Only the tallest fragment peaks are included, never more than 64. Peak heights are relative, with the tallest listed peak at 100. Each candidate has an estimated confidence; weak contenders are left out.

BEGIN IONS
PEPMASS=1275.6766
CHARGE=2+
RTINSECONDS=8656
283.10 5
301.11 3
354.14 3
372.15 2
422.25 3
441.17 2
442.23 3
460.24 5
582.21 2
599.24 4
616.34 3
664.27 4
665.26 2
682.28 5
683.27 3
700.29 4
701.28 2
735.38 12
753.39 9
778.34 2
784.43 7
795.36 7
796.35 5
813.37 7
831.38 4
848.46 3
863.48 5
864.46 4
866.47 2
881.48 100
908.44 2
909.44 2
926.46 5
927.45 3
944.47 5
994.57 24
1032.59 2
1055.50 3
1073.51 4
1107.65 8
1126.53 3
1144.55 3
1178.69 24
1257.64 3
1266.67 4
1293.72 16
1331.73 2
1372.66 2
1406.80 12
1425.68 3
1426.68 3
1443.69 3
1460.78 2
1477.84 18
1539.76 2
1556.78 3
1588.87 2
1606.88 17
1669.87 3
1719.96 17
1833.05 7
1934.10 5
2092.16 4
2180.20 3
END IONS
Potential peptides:
#1 EGNASGTTLLEALDAILPPARPTDK (secure)
Mods: none
Elemental formula: C110H184N30O39
Error: +1.9 ppm
Matched intensity: 84%
Bonds covered: 17 of 24
Measured neutral mass: 2549.339 Da
Labelled peaks:
460.24	y4
616.34	y5
784.43	y7
881.48	y8
994.57	y9
1107.65	y10
1178.69	y11
1293.72	y12
1406.80	y13
1477.84	y14
1606.88	y15
1719.96	y16
1833.05	y17
1934.10	y18
2092.16	y20
301.11	b3
372.15	b4
831.38	b9
944.47	b10
1073.51	b11
1144.55	b12
1257.64	b13
1372.66	b14
1443.69	b15
1556.78	b16
1669.87	b17
442.23	y4-H2O
863.48	y8-H2O
864.46	y8-NH3
1588.87	y15-H2O
283.10	b3-H2O
354.14	b4-H2O
441.17	b5-H2O
599.24	b7-H2O
700.29	b8-H2O
701.28	b8-NH3
813.37	b9-H2O
926.46	b10-H2O
927.45	b10-NH3
1055.50	b11-H2O
1126.53	b12-H2O
1425.68	b15-H2O
1539.76	b16-NH3
1266.67	parent-H2O²⁺
422.25	internal PPAR
1426.68	b15-H2O 13C

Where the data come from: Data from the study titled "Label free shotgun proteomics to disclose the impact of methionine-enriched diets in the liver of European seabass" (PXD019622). Origin (species): Dicentrarchus labrax. Peptides were generated by digestion with trypsin. Recorded on Q Exactive.